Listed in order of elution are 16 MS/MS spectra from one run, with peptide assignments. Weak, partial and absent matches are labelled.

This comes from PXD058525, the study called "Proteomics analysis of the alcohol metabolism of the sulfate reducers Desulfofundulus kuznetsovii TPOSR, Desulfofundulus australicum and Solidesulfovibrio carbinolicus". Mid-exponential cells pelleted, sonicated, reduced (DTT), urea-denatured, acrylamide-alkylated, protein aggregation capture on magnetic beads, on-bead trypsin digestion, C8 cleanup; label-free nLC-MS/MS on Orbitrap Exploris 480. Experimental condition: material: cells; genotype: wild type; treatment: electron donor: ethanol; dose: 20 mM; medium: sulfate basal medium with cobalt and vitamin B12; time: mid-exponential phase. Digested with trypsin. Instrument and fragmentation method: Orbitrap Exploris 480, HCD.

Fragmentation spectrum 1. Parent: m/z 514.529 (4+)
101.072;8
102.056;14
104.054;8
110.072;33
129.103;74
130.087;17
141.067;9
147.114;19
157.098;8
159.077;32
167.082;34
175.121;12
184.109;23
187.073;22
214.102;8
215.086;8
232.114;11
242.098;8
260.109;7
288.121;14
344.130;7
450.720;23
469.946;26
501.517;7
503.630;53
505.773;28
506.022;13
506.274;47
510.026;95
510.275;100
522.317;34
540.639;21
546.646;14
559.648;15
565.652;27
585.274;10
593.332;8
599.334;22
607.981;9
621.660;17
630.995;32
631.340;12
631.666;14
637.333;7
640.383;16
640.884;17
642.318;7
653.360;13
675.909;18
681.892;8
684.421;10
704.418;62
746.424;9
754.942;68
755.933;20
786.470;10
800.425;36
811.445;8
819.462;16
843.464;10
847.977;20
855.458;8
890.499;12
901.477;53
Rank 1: QMTGETGASRPALAAARPAAK (90%)
Cleavages seen: 9 of 20
Source protein: Chemotaxis protein (C3Y92_13255, A0A4P6HLV4)
Neutral mass: 2054.087 Da
Identified fragments: 101.072 is a1 | 102.056 is imm(E) | 104.054 is imm(M) | 129.103 is y1-H2O | 130.087 is y1-NH3 | 141.067 is internal-TG-H2O | 147.114 is y1 | 159.077 is internal-TG | 187.073 is internal-GE | 232.114 is a2 | 242.098 is b2-H2O | 260.109 is b2 | 288.121 is internal-TGE | 344.130 is b3-NH3 | 469.946 is y15+++ | 503.630 is y16+++ | 510.026 is precursor-H2O++++ | 510.275 is precursor-NH3++++ | 546.646 is y17+++ | 565.652 is y18+++ | 585.274 is b12-H2O++ | 599.334 is y19+++ | 640.383 is y13++ | 640.884 is y13++ isotope | 642.318 is b13-NH3++ | 675.909 is y14++ | 684.421 is y7 | 704.418 is y15++ | 746.424 is y16-NH3++ | 754.942 is y16++ | 819.462 is y17++ | 847.977 is y18++

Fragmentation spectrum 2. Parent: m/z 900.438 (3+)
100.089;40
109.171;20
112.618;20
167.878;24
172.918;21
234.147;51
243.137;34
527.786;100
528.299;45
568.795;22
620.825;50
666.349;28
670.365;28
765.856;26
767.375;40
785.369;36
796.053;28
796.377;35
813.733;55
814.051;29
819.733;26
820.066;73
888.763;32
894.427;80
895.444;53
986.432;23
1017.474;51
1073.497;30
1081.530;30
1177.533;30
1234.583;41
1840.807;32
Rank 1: LEASHKNYTHYDADIRDHEGISK (90%)
Cleavages seen: 8 of 22
Source protein: NAD-dependent epimerase (C3Y92_03590, A0A4P6HGZ1)
Neutral mass: 2698.292 Da
Identified fragments: 234.147 is y2 | 243.137 is b2 | 527.786 is y9++ | 620.825 is y11++ | 666.349 is b6 | 765.856 is b13++ | 767.375 is y7-H2O | 785.369 is y7 | 894.427 is precursor-H2O+++ | 1017.474 is y17++ | 1081.530 is y18++

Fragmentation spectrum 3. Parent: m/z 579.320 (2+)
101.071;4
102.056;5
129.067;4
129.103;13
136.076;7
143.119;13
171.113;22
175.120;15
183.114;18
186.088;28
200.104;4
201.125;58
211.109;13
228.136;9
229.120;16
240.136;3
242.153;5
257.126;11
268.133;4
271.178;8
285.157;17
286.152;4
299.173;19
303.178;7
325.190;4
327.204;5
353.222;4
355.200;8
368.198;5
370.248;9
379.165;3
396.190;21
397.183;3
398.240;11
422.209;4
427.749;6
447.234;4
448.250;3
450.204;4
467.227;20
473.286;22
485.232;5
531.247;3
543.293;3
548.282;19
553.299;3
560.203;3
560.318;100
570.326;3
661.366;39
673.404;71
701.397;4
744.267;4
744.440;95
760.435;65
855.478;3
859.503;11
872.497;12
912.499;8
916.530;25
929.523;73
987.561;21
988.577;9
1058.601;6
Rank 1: EVGQAISGIQR (99%)
Cleavages seen: 8 of 10
Source protein: Methyl-accepting chemotaxis protein (C3Y92_07590, A0A4P6HJ36)
Neutral mass: 1156.625 Da
Identified fragments: 101.071 is imm(Q) | 102.056 is a1 | 175.120 is y1 | 186.088 is internal-GQ | 200.104 is internal-QA | 201.125 is a2 | 211.109 is b2-H2O | 229.120 is b2 | 257.126 is internal-GQA | 268.133 is b3-H2O | 285.157 is internal-VGQ | 286.152 is y2-NH3 | 303.178 is y2 | 396.190 is b4-H2O | 427.749 is y8-H2O++ | 467.227 is b5-H2O | 473.286 is y4 | 485.232 is b5 | 543.293 is y5-NH3 | 560.318 is y5 | 673.404 is y6 | 744.440 is y7 | 855.478 is y8-NH3 | 872.497 is y8 | 912.499 is y9-NH3 | 929.523 is y9
Probably mixed in: VAAGVVITNASR (2+, m/z 579.34): 171.113 is b2 | 242.153 is b3 | 299.173 is b4 | 398.240 is b5 | 447.234 is y4 | 548.282 is y5 | 661.366 is y6 | 760.435 is y7 | 859.503 is y8 | 916.530 is y9 | 987.561 is y10 | 1058.601 is y11

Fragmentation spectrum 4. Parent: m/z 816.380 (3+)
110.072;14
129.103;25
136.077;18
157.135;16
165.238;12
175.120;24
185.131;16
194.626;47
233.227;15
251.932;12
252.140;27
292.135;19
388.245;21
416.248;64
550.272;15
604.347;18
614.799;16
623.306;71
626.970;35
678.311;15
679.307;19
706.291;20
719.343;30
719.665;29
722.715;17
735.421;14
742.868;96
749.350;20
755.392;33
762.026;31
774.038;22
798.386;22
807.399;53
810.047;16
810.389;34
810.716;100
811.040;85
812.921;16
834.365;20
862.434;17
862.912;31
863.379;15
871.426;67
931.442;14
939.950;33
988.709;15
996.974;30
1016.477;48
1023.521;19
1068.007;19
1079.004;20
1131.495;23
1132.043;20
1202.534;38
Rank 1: YGAYNHQEPAAPGGTFAPDDGRR (90%)
Cleavages seen: 12 of 22
Source protein: Dolichyl-phosphate-mannose-protein mannosyltransferase (C3Y92_14515, A0A4P6HQE0)
Neutral mass: 2446.118 Da
Identified fragments: 110.072 is imm(H) | 136.077 is imm(Y) | 175.120 is y1 | 194.626 is y3++ | 252.140 is y4++ | 292.135 is b3 | 388.245 is y3 | 614.799 is y12-NH3++ | 623.306 is y12++ | 706.291 is b6 | 719.343 is y20+++ | 742.868 is y15++ | 762.026 is y22+++ | 798.386 is y16-H2O++ | 807.399 is y16++ | 810.389 is precursor-H2O+++ | 810.716 is precursor-NH3+++ | 834.365 is b7 | 862.434 is y17-H2O++ | 862.912 is y17-NH3++ | 871.426 is y17++ | 931.442 is y18-NH3++ | 939.950 is y18++ | 996.974 is y19++ | 1131.495 is b10 | 1202.534 is b11

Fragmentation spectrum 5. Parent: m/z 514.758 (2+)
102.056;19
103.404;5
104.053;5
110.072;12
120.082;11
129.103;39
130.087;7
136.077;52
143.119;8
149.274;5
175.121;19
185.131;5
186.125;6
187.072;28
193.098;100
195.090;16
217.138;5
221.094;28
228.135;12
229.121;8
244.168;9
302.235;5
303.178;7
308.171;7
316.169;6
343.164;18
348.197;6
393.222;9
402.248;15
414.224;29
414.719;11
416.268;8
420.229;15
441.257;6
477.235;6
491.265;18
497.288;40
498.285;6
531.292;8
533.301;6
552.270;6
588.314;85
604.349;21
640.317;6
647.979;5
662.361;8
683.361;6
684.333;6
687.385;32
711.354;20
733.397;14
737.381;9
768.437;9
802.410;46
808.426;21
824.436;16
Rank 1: GYAGKYALEG (99%)
Cleavages seen: 7 of 9
Source protein: Precorrin-3B C(17)-methyltransferase (cobJ, A0A4P6HSV8)
Neutral mass: 1027.501 Da
Identified fragments: 102.056 is imm(E) | 136.077 is imm(Y) | 187.072 is y2-H2O | 193.098 is a2 | 221.094 is b2 | 348.197 is internal-YAL | 420.229 is internal-YAGK | 477.235 is b9++ | 552.270 is y5 | 640.317 is b6 | 662.361 is y6-H2O | 683.361 is a7 | 711.354 is b7 | 737.381 is y7 | 808.426 is y8 | 824.436 is b8
Probably mixed in: GGLDVGEVGAR (2+, m/z 515.27): 175.121 is y1 | 228.135 is b3 | 303.178 is y3 | 343.164 is b4 | 402.248 is y4 | 531.292 is y5 | 588.314 is y6 | 687.385 is y7 | 802.410 is y8

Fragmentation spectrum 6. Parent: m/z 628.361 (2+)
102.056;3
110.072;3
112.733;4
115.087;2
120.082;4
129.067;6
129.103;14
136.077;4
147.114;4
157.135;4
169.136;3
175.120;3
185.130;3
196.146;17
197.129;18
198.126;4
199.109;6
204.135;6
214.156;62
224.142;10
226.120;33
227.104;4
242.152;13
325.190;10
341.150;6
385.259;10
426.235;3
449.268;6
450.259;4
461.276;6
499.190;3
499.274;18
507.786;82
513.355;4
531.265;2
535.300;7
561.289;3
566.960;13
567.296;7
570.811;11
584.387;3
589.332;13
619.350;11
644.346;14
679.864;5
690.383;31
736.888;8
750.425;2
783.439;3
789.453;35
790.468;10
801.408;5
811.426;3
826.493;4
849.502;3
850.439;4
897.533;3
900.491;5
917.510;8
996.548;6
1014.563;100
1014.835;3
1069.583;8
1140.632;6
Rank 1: QIPQVTGASGLGK (99%)
Cleavages seen: 8 of 12
Source protein: Rho termination protein (C3Y92_02105, A0A4P6HXV5)
Neutral mass: 1254.707 Da
Identified fragments: 129.067 is internal-GA | 129.103 is y1-H2O | 147.114 is y1 | 198.126 is internal-PQ-CO | 204.135 is y2 | 214.156 is a2 | 224.142 is b2-H2O | 226.120 is internal-PQ | 242.152 is b2 | 325.190 is internal-PQV | 426.235 is internal-PQVT | 461.276 is y5 | 499.274 is y11-NH3++ | 507.786 is y11++ | 589.332 is y7 | 619.350 is precursor-H2O++ | 690.383 is y8 | 789.453 is y9 | 900.491 is y10-NH3 | 917.510 is y10 | 996.548 is y11-H2O | 1014.563 is y11
Probably mixed in: LAPENAFAGDAGGQAKPLR (3+, m/z 628.33): 175.120 is y1 | 185.130 is b2 | 385.259 is y3 | 513.355 is y4 | 826.493 is y8 | 897.533 is y9 | 1069.583 is y11

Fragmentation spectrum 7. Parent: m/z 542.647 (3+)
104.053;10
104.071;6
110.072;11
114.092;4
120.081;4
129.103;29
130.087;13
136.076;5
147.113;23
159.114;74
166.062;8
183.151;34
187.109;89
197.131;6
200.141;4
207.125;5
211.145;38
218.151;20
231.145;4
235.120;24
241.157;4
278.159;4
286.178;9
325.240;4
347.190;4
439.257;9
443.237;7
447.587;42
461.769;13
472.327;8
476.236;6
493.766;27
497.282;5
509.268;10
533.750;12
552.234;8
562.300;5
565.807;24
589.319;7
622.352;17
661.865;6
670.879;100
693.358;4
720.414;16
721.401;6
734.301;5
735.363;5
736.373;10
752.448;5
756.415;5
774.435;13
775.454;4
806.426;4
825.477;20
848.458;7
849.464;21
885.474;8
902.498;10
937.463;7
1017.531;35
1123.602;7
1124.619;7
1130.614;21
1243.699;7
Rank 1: SVVPLIDQGKIEEAK (99%)
Cleavages seen: 12 of 14
Source protein: YfdX protein (C3Y92_06060, A0A4P6HNT1)
Neutral mass: 1624.919 Da
Identified fragments: 129.103 is y1-H2O | 130.087 is y1-NH3 | 147.113 is y1 | 159.114 is a2 | 183.151 is internal-PL-CO | 187.109 is b2 | 197.131 is internal-VP | 200.141 is y2-H2O | 211.145 is internal-PL | 218.151 is y2 | 286.178 is b3 | 347.190 is y3 | 439.257 is internal-PLID | 443.237 is y8-NH3++ | 447.587 is y12+++ | 476.236 is y4 | 509.268 is y9++ | 565.807 is y10++ | 589.319 is y5 | 622.352 is y11++ | 661.865 is y12-H2O++ | 670.879 is y12++ | 720.414 is y13++ | 774.435 is y7 | 885.474 is y8-NH3 | 902.498 is y8 | 1017.531 is y9 | 1130.614 is y10 | 1243.699 is y11

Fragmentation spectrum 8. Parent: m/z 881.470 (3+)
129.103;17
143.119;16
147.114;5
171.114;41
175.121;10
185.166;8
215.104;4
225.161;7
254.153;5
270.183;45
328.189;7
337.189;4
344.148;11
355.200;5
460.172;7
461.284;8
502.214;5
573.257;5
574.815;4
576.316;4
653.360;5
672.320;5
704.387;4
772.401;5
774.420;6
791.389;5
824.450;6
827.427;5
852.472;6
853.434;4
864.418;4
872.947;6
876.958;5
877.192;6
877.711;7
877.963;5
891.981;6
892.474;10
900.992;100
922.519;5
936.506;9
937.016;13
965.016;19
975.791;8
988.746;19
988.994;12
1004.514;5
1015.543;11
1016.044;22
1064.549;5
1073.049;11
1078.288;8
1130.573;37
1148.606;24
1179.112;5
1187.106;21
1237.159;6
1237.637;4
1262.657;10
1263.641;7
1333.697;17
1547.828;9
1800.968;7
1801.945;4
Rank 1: AVVIDDTGAPGVTIANPEAFKDASKR (99%)
Cleavages seen: 17 of 25
Source protein: Aldehyde ferredoxin oxidoreductase (C3Y92_00790, A0A4V0YQC8)
Neutral mass: 2641.388 Da
Identified fragments: 143.119 is a2 | 171.114 is b2 | 175.121 is y1 | 254.153 is internal-PGV | 270.183 is b3 | 328.189 is internal-VID | 344.148 is internal-IDD | 355.200 is internal-PGVT | 461.284 is y4 | 574.815 is y10++ | 576.316 is y5 | 774.420 is y14++ | 852.472 is y16++ | 891.981 is y17-H2O++ | 892.474 is y17-NH3++ | 900.992 is y17++ | 922.519 is y8 | 936.506 is y18++ | 937.016 is y18++ isotope | 965.016 is y19++ | 1015.543 is y20++ | 1016.044 is y20++ isotope | 1064.549 is y21-NH3++ | 1073.049 is y21++ | 1130.573 is y22++ | 1148.606 is y10 | 1187.106 is y23++ | 1262.657 is y11 | 1333.697 is y12 | 1547.828 is y14 | 1800.968 is y17

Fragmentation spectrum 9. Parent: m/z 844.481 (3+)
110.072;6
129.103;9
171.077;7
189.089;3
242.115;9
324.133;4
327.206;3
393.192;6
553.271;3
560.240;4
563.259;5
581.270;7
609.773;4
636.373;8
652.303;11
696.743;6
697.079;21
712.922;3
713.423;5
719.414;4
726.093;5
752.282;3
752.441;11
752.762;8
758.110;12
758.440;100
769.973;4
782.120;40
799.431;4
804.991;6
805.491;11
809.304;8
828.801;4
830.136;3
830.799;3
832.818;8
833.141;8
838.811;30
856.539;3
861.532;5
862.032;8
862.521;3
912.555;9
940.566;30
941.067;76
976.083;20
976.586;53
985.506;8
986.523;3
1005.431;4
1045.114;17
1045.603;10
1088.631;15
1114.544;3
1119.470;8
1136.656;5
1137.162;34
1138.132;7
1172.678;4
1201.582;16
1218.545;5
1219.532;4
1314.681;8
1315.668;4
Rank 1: STAPSHAGTLALGNIAGRPTLLLSGR (90%)
Cleavages seen: 8 of 25
Source protein: Purine nucleoside phosphorylase (C3Y92_14730, A0A4P6HMJ1)
Neutral mass: 2530.421 Da
Identified fragments: 110.072 is imm(H) | 171.077 is b2-H2O | 189.089 is b2 | 242.115 is b3-H2O | 563.259 is b6-H2O | 581.270 is b6 | 652.303 is b7 | 712.922 is y14++ | 713.423 is y14++ isotope | 758.110 is y23+++ | 804.991 is y16++ | 838.811 is precursor-NH3+++ | 856.539 is y8 | 861.532 is y17++ | 862.032 is y17++ isotope | 940.566 is y19++ | 976.083 is y20++ | 1136.656 is y23++

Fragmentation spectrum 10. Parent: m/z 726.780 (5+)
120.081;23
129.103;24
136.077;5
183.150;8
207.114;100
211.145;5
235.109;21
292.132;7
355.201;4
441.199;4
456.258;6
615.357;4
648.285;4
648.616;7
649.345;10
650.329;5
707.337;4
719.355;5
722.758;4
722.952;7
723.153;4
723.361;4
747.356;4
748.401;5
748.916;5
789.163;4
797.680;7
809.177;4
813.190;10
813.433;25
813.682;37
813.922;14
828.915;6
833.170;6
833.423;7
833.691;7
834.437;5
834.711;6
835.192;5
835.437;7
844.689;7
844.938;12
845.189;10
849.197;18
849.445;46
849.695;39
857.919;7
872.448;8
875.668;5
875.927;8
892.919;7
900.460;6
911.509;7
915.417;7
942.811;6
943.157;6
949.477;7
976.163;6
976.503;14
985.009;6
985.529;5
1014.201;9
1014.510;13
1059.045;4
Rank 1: VAETERIPIHSYVFTPGAFPVEDYPGAAQQIAR (60%)
Neutral mass: 3628.864 Da
Identified fragments: 120.081 is imm(F) | 136.077 is imm(Y) | 456.258 is y9++ | 615.357 is y5 | 723.361 is precursor-NH3^5 | 748.401 is b13++ | 813.433 is b14-NH3++ | 857.919 is y16-H2O++ | 872.448 is b15++ | 911.509 is y9 | 949.477 is b17++ | 976.503 is b18-NH3++ | 985.009 is b18++ | 1059.045 is y20-H2O++

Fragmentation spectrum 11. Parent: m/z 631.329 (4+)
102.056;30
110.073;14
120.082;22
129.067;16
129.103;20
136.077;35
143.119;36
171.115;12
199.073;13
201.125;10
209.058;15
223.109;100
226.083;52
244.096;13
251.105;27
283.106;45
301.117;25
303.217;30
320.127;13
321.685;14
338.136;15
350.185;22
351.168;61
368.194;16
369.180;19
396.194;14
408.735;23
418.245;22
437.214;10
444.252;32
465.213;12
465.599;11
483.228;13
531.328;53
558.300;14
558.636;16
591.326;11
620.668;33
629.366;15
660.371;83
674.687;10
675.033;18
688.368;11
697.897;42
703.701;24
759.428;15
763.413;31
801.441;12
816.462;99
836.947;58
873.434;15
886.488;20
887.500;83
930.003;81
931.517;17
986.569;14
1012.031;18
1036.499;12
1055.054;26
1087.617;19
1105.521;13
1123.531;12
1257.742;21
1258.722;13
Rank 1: ENGLSYSVFMHGLTVAGVELDRK (99%)
Cleavages seen: 19 of 22
Source protein: Large ribosomal subunit protein bL20 (rplT, A0A4P6HPH7)
Neutral mass: 2521.287 Da
Identified fragments: 102.056 is a1 | 110.073 is imm(H) | 120.082 is imm(F) | 129.067 is internal-AG | 129.103 is y1-H2O | 136.077 is imm(Y) | 143.119 is internal-GL-CO | 171.115 is internal-GL | 201.125 is internal-LS | 223.109 is internal-SY-CO | 226.083 is b2-H2O | 244.096 is b2 | 251.105 is internal-SY | 283.106 is b3-H2O | 301.117 is b3 | 303.217 is y2 | 320.127 is internal-SYS-H2O | 321.685 is y5-H2O++ | 338.136 is internal-SYS | 396.194 is b4-H2O | 408.735 is y7++ | 418.245 is y3 | 444.252 is y8++ | 465.599 is y13+++ | 483.228 is b5-H2O | 531.328 is y4 | 558.300 is y15+++ | 558.636 is y15+++ isotope | 591.326 is y16+++ | 629.366 is y12++ | 660.371 is y5 | 674.687 is y18+++ | 697.897 is y13++ | 703.701 is y19+++ | 759.428 is y6 | 763.413 is y14++ | 816.462 is y7 | 836.947 is y15++ | 873.434 is b17-H2O++ | 886.488 is y16++ | 887.500 is y8 | 930.003 is y17++ | 986.569 is y9 | 1055.054 is y19++ | 1087.617 is y10 | 1257.742 is y12

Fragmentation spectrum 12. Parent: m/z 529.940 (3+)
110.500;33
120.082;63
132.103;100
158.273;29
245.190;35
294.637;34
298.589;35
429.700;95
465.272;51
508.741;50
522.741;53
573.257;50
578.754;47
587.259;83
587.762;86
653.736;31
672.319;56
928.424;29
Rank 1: DRTSHFNWEIGLL (90%)
Cleavages seen: 5 of 12
Source protein: Peptidase U32 (C3Y92_04625, A0A4P6HID1)
Neutral mass: 1586.798 Da
Identified fragments: 120.082 is imm(F) | 132.103 is y1 | 245.190 is y2 | 429.700 is b7++ | 522.741 is b8++ | 578.754 is b9-NH3++ | 587.259 is b9++ | 587.762 is b9++ isotope | 672.319 is b11++

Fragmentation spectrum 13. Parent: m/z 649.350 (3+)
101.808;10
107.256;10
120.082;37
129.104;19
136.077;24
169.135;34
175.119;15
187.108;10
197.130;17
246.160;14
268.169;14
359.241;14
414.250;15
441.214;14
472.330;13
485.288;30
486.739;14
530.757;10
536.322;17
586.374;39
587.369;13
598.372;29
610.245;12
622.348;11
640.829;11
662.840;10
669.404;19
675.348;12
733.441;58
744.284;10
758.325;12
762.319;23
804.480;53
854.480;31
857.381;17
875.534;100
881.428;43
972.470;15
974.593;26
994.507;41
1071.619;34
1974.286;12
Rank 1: VSETETDLPVAAFNLLAR (99%)
Cleavages seen: 12 of 17
Source protein: Lactate utilization protein (C3Y92_12615, A0A4V0YQZ5)
Neutral mass: 1945.028 Da
Identified fragments: 120.082 is imm(F) | 169.135 is internal-PV-CO | 175.119 is y1 | 187.108 is b2 | 197.130 is internal-PV | 246.160 is y2 | 268.169 is internal-PVA | 359.241 is y3 | 472.330 is y4 | 536.322 is y10++ | 586.374 is y5 | 733.441 is y6 | 762.319 is b7 | 804.480 is y7 | 857.381 is b8-H2O | 875.534 is y8 | 972.470 is b9 | 974.593 is y9 | 1071.619 is y10
Probably mixed in: MEHALLDALVGQALAAAPR (3+, m/z 649.69): 414.250 is y4 | 485.288 is y5 | 598.372 is y6 | 669.404 is y7 | 881.428 is b8 | 994.507 is b9

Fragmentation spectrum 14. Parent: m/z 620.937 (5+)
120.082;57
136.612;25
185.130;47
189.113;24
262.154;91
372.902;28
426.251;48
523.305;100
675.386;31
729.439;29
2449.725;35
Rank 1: IAAYESLASQESDRLAKELEIFIPPGPR (60%)
Neutral mass: 3099.649 Da
Identified fragments: 120.082 is imm(F) | 185.130 is b2 | 262.154 is y5++ | 426.251 is y4 | 523.305 is y5

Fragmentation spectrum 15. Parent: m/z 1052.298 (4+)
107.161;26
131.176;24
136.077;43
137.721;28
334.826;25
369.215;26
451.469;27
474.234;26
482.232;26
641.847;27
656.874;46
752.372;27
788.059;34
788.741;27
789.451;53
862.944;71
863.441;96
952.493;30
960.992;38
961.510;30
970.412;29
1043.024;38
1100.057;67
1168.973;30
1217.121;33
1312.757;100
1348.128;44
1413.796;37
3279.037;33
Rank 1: EVTHVGEYRITPENVPVYNYAFDVTPAELITGIITER (60%)
Neutral mass: 4205.163 Da
Identified fragments: 136.077 is imm(Y) | 369.215 is internal-VTPA | 474.234 is internal-PVYN | 656.874 is y12++ | 752.372 is b7 | 789.451 is y7 | 862.944 is b15++ | 863.441 is b15++ isotope | 952.493 is b17-NH3++ | 960.992 is b17++ | 1312.757 is y12 | 1413.796 is y13

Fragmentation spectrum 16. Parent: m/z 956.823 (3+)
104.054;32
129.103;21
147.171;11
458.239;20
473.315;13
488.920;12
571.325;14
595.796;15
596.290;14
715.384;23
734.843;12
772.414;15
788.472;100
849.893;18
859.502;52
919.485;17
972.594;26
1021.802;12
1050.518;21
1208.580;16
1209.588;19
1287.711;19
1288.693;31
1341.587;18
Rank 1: KGVAEMVGFMTGMEIDAELAPFAAALAK (90%)
Cleavages seen: 11 of 27
Source protein: Uncharacterized protein (C3Y92_17685, A0A4P6HQB5)
Neutral mass: 2867.447 Da
Identified fragments: 104.054 is imm(M) | 129.103 is y1-H2O | 473.315 is y5 | 571.325 is internal-PFAAAL | 595.796 is b12-H2O++ | 596.290 is b12-NH3++ | 715.384 is b7 | 734.843 is b14++ | 772.414 is b8 | 788.472 is y8 | 859.502 is y9 | 919.485 is b9 | 972.594 is y10 | 1050.518 is b10 | 1208.580 is b12 | 1209.588 is b12 isotope | 1287.711 is y13